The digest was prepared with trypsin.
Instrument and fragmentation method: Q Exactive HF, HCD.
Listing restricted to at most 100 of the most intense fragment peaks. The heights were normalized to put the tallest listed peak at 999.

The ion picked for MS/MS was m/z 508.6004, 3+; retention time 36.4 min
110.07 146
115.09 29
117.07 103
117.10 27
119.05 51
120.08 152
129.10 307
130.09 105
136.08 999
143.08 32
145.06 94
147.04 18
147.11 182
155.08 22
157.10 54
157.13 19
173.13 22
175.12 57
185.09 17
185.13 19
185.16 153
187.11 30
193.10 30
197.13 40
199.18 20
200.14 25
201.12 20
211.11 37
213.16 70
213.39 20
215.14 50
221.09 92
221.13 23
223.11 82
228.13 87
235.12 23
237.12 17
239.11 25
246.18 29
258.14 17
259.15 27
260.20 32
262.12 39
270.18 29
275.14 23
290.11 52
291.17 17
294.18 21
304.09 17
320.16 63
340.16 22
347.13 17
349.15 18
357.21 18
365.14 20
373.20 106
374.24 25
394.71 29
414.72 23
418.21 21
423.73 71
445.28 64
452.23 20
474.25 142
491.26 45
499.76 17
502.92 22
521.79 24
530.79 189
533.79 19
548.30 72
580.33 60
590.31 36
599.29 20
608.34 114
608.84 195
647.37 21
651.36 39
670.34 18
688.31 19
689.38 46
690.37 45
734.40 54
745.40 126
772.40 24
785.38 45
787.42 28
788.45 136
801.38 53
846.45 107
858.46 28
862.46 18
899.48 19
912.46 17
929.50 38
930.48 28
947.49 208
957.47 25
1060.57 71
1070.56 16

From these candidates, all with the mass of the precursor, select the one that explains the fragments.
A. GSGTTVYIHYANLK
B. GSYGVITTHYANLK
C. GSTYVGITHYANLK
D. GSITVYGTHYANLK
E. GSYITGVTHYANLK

The peptide is GSYGVITTHYANLK (B).

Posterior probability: 99%
Peak labels: 110.07 = imm(H); 117.07 = a2; 129.10 = y1-H2O; 130.09 = y1-NH3; 136.08 = imm(Y); 145.06 = b2; 147.11 = y1; 157.10 = internal GV; 193.10 = internal YG-CO; 197.13 = internal IT-H2O; 200.14 = internal NL-CO; 215.14 = internal IT; 221.09 = internal YG; 228.13 = internal NL; 239.11 = internal TH; 260.20 = y2; 270.18 = internal GVI; 290.11 = b3-H2O; 320.16 = internal YGV; 340.16 = internal TTH; 347.13 = b4-H2O; 349.15 = internal YAN; 357.21 = y3-NH3; 365.14 = b4; 373.20 = y6++; 374.24 = y3; 414.72 = y7-H2O++; 423.73 = y7++; 445.28 = y4; 474.25 = y8++; 502.92 = parent-NH3+++; 521.79 = y9-H2O++; 530.79 = y9++; 580.33 = y10++; 608.34 = y5; 608.84 = y11++; 690.37 = y12++; 745.40 = y6; 846.45 = y7; 947.49 = y8; 1060.57 = y9
Another precursor seems to contribute: VIVSTYQSVSGTGVK, charge 3, m/z 508.95; its peaks: 213.16 = b2; 246.18 = y2; 548.30 = y6; 647.37 = y7; 734.40 = y8; 862.46 = y9